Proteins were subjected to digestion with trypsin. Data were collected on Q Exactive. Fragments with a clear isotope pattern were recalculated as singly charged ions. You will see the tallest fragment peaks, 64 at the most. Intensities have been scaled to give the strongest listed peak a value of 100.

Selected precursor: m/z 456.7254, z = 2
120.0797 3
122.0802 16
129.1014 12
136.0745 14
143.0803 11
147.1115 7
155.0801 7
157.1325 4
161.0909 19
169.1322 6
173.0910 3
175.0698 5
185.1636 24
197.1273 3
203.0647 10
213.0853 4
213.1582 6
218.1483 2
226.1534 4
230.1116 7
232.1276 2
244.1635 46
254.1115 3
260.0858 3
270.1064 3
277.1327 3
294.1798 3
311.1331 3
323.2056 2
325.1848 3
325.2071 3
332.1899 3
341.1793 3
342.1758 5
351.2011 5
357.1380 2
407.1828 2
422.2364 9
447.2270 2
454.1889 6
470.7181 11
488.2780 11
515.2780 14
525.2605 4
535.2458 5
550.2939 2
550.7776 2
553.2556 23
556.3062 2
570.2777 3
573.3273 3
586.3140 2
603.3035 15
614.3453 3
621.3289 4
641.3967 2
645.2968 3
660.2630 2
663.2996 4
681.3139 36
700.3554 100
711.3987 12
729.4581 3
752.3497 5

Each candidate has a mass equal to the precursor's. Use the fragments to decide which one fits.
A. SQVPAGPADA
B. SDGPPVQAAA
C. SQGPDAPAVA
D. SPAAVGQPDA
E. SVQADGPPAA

B, i.e. SDGPPVQAAA.

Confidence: 99%
What each peak is:
y_2-H2O: 143.0803
y_2: 161.0909
a_2: 175.0698
b_2: 203.0647
y_3: 232.1276
b_3: 260.0858
int. DGP: 270.1064
int. PPV: 294.1798
int. PVQ: 325.1848
y_4-H2O: 342.1758
int. GPPV: 351.2011
b_4: 357.1380
int. PPVQ: 422.2364
b_5: 454.1889
a_6: 525.2605
b_6-H2O: 535.2458
b_6: 553.2556
y_6: 556.3062
b_7-H2O: 663.2996
b_7: 681.3139
b_8: 752.3497